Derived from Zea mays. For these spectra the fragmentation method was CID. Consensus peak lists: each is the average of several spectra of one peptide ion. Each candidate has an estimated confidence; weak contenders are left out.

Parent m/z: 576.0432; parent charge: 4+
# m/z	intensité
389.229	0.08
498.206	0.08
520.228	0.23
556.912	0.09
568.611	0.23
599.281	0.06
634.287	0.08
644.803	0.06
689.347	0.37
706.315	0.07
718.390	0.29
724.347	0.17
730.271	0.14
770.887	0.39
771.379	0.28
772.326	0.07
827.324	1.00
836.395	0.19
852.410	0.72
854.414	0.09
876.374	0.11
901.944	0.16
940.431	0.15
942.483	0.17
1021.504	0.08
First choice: IQEQVYYGHIQSHTDILEK
Probability correct: 90%
PTMs: none; Monoisotopic mass: 2300.1437 Da; Intensity explained: 56%
Ions assigned: 389.229 is y3, 718.390 is y6, 942.483 is y8, 689.347 is y12++, 770.887 is y13++, 852.410 is y14++, 568.611 is y14+++, 901.944 is y15++, 1021.504 is y17-H2O++, 520.228 is internal-EQVY, 771.379 is y13++ iso1